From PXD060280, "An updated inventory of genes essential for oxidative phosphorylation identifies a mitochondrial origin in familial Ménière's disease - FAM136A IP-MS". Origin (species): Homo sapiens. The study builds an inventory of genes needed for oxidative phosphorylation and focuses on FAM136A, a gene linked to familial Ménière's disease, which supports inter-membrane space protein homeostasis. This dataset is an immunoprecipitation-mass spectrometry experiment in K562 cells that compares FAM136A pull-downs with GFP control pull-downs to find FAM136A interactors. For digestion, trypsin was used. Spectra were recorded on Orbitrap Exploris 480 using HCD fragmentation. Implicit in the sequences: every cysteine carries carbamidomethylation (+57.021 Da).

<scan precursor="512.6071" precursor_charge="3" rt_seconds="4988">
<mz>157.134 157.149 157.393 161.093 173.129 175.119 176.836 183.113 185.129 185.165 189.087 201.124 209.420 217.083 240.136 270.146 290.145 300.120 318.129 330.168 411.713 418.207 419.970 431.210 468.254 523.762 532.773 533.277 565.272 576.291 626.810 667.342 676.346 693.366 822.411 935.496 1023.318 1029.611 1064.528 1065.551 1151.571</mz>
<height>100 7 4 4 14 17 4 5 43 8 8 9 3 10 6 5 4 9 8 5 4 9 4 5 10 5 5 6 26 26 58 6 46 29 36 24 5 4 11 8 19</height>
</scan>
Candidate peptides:
#1 ALVTSELEKFQDR (very high)
Modified residues: none | Elemental formula: C67H110N18O23 | Precursor error: +0.2 ppm | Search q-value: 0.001 | Protein's organism: Homo sapiens | Observed mass: 1534.799 Da | Peptide ends: one end was not made by the enzyme | Order not shown by the fragments: A1-L2
Identified fragments:
- a2, 157.134
- internal TS-CO, 161.093
- internal VT-CO, 173.129
- y1, 175.119
- internal VT-H2O, 183.113
- b2, 185.129
- internal TS, 189.087
- internal VT, 201.124
- internal SE, 217.083
- y2, 290.145
- internal TSE-H2O, 300.120
- internal TSE, 318.129
- internal SEL, 330.168
- y6^2, 411.713
- y3, 418.207
- y7^2, 468.254
- y8-H2O^2, 523.762
- y8^2, 532.773
- y8^2 isotope, 533.277
- y4, 565.272
- y9^2, 576.291
- y10^2, 626.810
- y11-H2O^2, 667.342
- y11^2, 676.346
- y5, 693.366
- y6, 822.411
- y7, 935.496
- y8, 1064.528
- y9, 1151.571